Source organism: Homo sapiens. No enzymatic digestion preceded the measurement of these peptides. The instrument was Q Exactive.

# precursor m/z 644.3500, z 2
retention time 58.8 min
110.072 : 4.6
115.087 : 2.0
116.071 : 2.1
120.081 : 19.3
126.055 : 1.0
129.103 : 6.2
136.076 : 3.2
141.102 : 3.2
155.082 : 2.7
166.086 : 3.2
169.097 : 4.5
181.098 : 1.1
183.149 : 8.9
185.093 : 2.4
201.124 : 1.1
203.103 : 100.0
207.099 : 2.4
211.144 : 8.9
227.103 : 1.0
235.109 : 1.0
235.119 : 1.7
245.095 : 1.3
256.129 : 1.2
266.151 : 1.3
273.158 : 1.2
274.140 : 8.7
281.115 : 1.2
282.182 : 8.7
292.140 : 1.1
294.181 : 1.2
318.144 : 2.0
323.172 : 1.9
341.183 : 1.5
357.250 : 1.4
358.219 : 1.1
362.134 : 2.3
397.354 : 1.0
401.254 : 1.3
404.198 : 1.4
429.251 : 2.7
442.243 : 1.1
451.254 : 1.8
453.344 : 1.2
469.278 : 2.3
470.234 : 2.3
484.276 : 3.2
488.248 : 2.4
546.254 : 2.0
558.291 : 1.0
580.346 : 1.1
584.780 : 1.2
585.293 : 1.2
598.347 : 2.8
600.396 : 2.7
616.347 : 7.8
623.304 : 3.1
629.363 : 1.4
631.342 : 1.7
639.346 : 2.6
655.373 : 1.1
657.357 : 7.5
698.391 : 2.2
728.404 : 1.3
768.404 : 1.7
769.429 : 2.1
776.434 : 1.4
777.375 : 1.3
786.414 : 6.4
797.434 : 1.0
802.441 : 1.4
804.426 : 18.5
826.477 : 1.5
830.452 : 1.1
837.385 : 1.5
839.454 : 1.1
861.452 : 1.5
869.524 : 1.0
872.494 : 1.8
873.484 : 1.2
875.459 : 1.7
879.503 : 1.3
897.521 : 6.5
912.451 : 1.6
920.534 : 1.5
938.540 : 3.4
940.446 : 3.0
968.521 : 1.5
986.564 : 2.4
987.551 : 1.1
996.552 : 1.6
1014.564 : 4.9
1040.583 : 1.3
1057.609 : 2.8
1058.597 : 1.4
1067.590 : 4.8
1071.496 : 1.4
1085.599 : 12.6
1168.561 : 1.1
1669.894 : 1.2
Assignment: STKGPSVFPLAPS
ID confidence: 0.90
Also possible: none
Precursor mass error: -1.2 ppm
Explained intensity: 65%
Backbone bonds with an ion: 5 of 12
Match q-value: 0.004
Ion assignments: 120.081 Imm-F | 141.102 int(AP-CO) | 155.082 int(GP) | 169.097 int(AP) | 183.149 int(PL-CO) | 185.093 y(2)-H2O | 203.103 y(2) | 211.144 int(PL) | 256.129 y(3)-H2O | 274.140 y(3) | 282.182 int(PLA) | 341.183 int(GPSV) | 429.251 int(FPLA) | 484.276 y(5) | 558.291 b(6) | 629.363 a(7) | 631.342 y(6) | 639.346 b(7)-H2O | 657.357 b(7) | 776.434 a(8) | 786.414 b(8)-H2O | 804.426 b(8) | 986.564 a(10) | 996.552 b(10)-H2O | 1014.564 b(10) | 1057.609 a(11) | 1067.590 b(11)-H2O | 1085.599 b(11)